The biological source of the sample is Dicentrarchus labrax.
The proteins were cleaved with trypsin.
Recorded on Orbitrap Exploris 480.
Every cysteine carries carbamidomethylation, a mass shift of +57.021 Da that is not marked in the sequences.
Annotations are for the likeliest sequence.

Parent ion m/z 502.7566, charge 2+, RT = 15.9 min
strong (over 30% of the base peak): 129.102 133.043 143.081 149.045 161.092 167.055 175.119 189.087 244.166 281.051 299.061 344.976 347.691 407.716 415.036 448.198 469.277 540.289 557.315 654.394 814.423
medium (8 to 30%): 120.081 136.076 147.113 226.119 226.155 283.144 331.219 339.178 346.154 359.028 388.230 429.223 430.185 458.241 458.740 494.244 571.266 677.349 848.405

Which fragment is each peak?
120.081 is imm F, 136.076 is imm Y, 175.119 is y1, 283.144 is a2, 331.219 is y2, 339.178 is y5-NH3++, 347.691 is y5++, 429.223 is y6++, 430.185 is b3-H2O, 448.198 is b3, 494.244 is precursor-NH3++, 540.289 is y4-NH3, 557.315 is y4, 677.349 is y5-NH3

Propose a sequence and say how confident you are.
1. FYHPERR, probability 99%

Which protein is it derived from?
Complement component c3-1 (C3, F8R8R0), residues 1476 to 1482; number of other genes with the same peptide: 2.

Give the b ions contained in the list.
b3.

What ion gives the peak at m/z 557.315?
That's y4 at m/z 557.315, in other words the last 4 residues (PERR), charge 1+.